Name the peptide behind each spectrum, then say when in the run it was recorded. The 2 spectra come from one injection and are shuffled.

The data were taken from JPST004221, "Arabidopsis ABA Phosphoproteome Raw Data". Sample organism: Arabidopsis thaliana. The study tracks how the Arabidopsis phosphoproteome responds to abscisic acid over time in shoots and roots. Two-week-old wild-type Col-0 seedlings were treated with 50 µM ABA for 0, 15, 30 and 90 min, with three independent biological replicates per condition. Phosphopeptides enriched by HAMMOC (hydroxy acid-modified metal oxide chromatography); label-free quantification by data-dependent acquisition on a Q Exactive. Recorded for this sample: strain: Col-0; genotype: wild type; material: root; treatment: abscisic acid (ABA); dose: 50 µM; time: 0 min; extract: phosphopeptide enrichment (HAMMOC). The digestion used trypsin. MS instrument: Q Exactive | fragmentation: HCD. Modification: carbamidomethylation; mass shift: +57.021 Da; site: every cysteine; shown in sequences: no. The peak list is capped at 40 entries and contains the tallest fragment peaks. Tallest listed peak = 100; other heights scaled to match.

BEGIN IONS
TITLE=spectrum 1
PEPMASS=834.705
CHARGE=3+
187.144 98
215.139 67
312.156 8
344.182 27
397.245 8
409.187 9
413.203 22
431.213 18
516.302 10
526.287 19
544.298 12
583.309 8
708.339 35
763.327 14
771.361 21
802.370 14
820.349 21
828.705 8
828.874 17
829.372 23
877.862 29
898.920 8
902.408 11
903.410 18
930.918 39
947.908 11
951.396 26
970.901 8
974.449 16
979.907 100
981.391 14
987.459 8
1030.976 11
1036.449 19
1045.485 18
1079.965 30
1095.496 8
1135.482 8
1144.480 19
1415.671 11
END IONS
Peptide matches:
#1 TLESLGFDGS(+79.97)PSSVAATQQHSM(+15.99)R (confidence 0.99)
Fragment ions: a2 187.144 | b2 215.139 | b3 344.182 | y3 409.187 | b4-H2O 413.203 | b4 431.213 | a5 516.302 | b5-H2O 526.287 | b5 544.298 | b6-H2O 583.309 | y13^2+ 708.339 | y21^3+ 763.327 | y15-H3PO4^2+ 771.361 | y6 802.370 | y15^2+ 820.349 | precursor-H2O^3+ 828.705 | y16-H3PO4^2+ 828.874 | y16-H3PO4^2+ M+1 829.372 | y16^2+ 877.862 | y7 903.410 | y18-H3PO4^2+ 930.918 | y18-CH4SO^2+ 947.908 | y17^2+ 951.396 | y18-H2O^2+ 970.901 | y8 974.449 | y18^2+ 979.907 | y19-H3PO4^2+ 987.459 | y20-H3PO4^2+ 1030.976 | y19^2+ 1036.449 | y9 1045.485 | y20^2+ 1079.965 | y21-H3PO4^2+ 1095.496 | y21-H2O^2+ 1135.482 | y21^2+ 1144.480 | y13 1415.671
Retention time: 75.6 min

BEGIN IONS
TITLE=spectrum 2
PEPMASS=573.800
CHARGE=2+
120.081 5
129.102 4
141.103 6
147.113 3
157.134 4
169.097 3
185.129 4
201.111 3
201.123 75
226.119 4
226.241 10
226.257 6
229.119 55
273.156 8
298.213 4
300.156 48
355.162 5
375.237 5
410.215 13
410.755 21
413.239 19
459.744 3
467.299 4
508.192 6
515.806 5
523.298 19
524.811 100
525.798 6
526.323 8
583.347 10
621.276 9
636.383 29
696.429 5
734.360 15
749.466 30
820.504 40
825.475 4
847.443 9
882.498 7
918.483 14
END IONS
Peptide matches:
#1 DLALIIHGS(+79.97)K (confidence 0.99)
Fragment ions: y1-H2O 129.102 | y1 147.113 | internal LA-CO 157.134 | internal LA 185.129 | a2 201.123 | b2 229.119 | y3-H3PO4 273.156 | internal LAL 298.213 | b3 300.156 | y7-H3PO4^2+ 375.237 | y4-H3PO4 410.215 | y8-H3PO4^2+ 410.755 | b4 413.239 | y8^2+ 459.744 | y9-H3PO4^2+ 467.299 | y4 508.192 | y5-H3PO4 523.298 | precursor-H3PO4^2+ 524.811 | b5 526.323 | y5 621.276 | y6-H3PO4 636.383 | y6 734.360 | y7-H3PO4 749.466 | y8-H3PO4 820.504 | y7 847.443 | y8 918.483
Retention time: 71.3 min